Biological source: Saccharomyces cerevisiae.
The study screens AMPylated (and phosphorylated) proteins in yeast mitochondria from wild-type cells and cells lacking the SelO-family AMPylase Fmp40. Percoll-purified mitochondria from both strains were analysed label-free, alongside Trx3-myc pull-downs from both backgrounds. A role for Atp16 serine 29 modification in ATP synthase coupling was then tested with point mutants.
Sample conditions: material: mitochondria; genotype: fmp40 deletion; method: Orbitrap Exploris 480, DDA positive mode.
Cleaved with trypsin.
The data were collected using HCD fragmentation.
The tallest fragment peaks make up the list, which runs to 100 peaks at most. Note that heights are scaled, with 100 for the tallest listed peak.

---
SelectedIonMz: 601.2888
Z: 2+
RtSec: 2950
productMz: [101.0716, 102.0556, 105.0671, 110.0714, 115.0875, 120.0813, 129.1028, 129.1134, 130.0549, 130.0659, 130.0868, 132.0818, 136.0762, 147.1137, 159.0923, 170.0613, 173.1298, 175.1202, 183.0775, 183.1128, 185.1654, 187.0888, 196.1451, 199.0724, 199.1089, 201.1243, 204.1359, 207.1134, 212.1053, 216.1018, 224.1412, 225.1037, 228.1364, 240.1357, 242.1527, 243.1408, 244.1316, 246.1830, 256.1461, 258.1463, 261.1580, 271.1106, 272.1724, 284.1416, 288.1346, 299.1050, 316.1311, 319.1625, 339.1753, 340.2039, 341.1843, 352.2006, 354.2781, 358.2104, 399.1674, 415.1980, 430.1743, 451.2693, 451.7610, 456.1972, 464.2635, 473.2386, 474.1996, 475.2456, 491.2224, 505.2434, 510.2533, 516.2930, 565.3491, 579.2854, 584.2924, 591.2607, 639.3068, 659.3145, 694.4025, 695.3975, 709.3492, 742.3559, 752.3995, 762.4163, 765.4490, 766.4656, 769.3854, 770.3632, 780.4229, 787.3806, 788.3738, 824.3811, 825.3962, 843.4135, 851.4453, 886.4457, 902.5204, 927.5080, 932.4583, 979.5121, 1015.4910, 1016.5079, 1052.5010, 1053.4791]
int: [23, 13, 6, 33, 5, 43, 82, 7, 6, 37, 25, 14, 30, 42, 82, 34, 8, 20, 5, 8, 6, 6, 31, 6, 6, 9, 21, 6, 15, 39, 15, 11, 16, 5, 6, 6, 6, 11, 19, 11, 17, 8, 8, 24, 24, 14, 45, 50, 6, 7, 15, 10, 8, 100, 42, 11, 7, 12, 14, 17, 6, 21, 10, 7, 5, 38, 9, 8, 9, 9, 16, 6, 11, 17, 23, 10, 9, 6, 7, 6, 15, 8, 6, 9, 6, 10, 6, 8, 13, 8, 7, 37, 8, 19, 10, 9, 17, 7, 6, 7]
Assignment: WEVQWDPNK [0.99]
Elemental formula: C56H76N14O16; Precursor error: +5.6 ppm; Share of listed intensity explained: 38%; Bond coverage: 8 of 8; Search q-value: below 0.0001; Protein match: Putative pterin-4-alpha-carbinolamine dehydratase (YHL018W, P38744); Location: 28-36; Measured neutral mass: 1200.563 Da
Peak assignments: 147.1137 = y1, 261.1580 = y2, 358.2104 = y3, 473.2386 = y4, 659.3145 = y5, 787.3806 = y6, 886.4457 = y7, 1015.4910 = y8, 316.1311 = b2, 415.1980 = b3, 129.1028 = y1-H2O, 130.0868 = y1-NH3, 244.1316 = y2-NH3, 341.1843 = y3-NH3, 288.1346 = a2, 399.1674 = internal-WDP, 430.1743 = internal-QWD, 101.0716 = Imm-Q, 102.0556 = Imm-E, 159.0923 = Imm-W